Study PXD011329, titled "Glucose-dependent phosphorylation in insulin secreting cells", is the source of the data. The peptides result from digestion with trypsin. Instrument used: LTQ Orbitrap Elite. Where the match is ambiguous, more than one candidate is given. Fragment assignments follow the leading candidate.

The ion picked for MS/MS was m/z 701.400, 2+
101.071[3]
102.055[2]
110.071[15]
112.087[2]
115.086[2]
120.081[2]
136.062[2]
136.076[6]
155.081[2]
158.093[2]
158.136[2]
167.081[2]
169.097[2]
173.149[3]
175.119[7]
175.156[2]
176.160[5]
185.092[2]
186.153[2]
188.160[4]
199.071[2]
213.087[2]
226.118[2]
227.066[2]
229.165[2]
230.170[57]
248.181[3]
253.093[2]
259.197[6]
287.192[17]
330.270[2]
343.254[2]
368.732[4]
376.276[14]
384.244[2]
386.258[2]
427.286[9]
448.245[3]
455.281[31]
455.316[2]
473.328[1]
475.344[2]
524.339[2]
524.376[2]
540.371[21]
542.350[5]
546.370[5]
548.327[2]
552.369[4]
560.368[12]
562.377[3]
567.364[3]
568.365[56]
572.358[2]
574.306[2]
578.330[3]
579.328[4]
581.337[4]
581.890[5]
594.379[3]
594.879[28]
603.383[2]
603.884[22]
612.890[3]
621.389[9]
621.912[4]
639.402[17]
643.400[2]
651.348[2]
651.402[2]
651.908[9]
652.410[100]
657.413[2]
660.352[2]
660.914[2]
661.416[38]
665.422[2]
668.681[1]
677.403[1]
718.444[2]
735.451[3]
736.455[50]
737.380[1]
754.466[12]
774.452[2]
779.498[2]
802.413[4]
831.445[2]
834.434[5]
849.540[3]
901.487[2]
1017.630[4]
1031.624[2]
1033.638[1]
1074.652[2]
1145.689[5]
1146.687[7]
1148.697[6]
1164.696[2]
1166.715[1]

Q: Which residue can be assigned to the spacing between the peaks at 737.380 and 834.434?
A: A residue mass of 97.053, that of proline (P), matches the observed gap of 97.054.

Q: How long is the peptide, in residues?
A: It contains 9 residues.

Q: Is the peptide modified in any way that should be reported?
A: Yes, it bears a TMT 6/10/11-plex tag on the N-terminus, a TMT 6/10/11-plex tag on K7 and phosphorylation on S8.

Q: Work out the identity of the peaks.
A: 169.10 internal PA; 185.09 y2-H3PO4; 230.17 whole tag; 259.20 a1; 287.19 b1; 368.73 y5-H3PO4^2; 384.24 b2; 427.29 a3; 455.28 b3; 455.32 internal PK[TMT6plex]; 540.37 a4; 542.35 y3-H3PO4; 552.37 internal PPK[TMT6plex]; 560.37 b7^2; 568.37 b4; 594.88 b8-H3PO4^2; 639.40 y4-H3PO4; 652.41 parent-H3PO4^2; 665.42 b5; 736.46 y5-H3PO4; 737.38 y4; 834.43 y5; 849.54 y6-H3PO4; 1017.63 y8-H3PO4

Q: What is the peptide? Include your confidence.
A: [TMT6plex]-GPALPPK[TMT6plex]S[Phospho]P
Match probability: 99%

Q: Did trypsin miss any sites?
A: 1 found, after K7.

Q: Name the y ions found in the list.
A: y4 and y5.

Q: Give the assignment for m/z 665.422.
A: The signal at m/z 665.422 is annotated b5: the first 5 residues (GPALP), charge 1+.